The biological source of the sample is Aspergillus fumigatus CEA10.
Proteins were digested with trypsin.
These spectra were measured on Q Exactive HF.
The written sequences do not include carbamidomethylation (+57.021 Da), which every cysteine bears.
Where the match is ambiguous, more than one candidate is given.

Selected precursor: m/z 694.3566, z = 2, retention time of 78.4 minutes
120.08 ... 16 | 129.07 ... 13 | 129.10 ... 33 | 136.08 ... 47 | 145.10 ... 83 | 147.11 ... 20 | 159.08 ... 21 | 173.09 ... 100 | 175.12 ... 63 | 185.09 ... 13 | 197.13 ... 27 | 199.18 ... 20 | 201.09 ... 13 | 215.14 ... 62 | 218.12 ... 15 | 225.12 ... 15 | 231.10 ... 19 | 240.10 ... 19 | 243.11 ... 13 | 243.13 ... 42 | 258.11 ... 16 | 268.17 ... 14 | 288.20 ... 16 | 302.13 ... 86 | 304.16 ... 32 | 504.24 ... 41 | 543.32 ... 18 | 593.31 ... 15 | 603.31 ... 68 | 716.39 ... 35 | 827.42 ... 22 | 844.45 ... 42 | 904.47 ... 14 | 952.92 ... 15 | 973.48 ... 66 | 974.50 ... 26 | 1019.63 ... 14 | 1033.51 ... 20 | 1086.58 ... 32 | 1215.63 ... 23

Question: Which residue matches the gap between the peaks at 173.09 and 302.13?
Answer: The two peaks differ by 129.04; this matches glutamate (E), residue mass 129.04.

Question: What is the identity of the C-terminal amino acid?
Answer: The residue is arginine (R).

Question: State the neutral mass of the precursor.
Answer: It is 1386.699 Da, since (m/z − 1.00728) × 2 gives that value.

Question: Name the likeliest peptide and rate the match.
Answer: TAEIEQIVAEER
Confidence: 0.99

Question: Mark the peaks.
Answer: 173.09 b2, 302.13 b3, 145.10 a2, 603.31 y5, 175.12 y1, 215.14 internal EI-CO, 844.45 y7, 243.13 internal EI, 504.24 y4, 716.39 y6, 304.16 y2, 1086.58 y9, 1215.63 y10, 827.42 y7-NH3, 240.10 internal EQ-H2O, 258.11 internal EQ, 225.12 internal EI-H2O, 201.09 internal AE

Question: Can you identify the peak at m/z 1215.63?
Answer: m/z: 1215.63 | Ion: y10 | Description: the last 10 residues (EIEQIVAEER), charge 1+

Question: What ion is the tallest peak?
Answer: m/z 173.09 is assigned as b2, that is, the first 2 residues (TA), charge 1+.